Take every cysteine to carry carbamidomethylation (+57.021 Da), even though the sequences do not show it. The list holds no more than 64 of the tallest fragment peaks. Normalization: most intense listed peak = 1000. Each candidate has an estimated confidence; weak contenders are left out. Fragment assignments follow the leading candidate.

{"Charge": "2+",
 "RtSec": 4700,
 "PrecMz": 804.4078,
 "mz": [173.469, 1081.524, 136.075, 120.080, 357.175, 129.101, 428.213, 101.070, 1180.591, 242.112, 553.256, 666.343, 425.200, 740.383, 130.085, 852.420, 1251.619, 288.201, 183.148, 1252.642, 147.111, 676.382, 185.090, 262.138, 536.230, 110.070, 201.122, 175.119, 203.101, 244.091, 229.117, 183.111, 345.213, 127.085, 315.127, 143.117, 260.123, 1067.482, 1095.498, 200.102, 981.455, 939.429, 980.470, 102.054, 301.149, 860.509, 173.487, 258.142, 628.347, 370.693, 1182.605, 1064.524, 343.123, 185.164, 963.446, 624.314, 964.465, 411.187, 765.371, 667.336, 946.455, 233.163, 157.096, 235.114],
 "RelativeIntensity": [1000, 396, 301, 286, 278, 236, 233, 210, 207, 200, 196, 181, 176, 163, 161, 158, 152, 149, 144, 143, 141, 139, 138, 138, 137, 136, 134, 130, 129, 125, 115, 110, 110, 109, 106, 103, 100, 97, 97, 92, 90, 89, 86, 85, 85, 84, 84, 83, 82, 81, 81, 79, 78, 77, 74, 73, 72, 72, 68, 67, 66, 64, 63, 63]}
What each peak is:
* 101.070 = imm. Q
* 129.101 = y(1)-H2O
* 130.085 = y(1)-NH3
* 136.075 = imm. Y
* 147.111 = y(1)
* 201.122 = a(2)
* 229.117 = b(2)
* 262.138 = y(2)
* 315.127 = int(DQA)
* 357.175 = b(3)
* 411.187 = b(4)-NH3
* 425.200 = y(3)
* 428.213 = b(4)
* 536.230 = y(4)-NH3
* 553.256 = y(4)
* 666.343 = y(5)
* 852.420 = y(6)
* 963.446 = y(7)-NH3
* 980.470 = y(7)
* 1081.524 = y(8)
* 1180.591 = y(9)
* 1251.619 = y(10)
Candidate: LDQAVTQWLQYDK, probability 0.99
Chemical formula: C73H110N18O23 | Calculated monoisotopic mass: 1606.7991 Da | Precursor error: +1.2 ppm | Explained intensity: 42% | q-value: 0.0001 | Residues the ladder does not order: L1-D2

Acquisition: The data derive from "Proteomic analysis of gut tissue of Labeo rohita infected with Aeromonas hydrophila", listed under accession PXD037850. The sample was sourced from Labeo rohita. Recorded for this sample: material: intestine tissue; treatment: vehicle (PBS injection); time: 48 hours post infection. The digest was prepared with trypsin. Instrument: Orbitrap Fusion (fragmentation by HCD).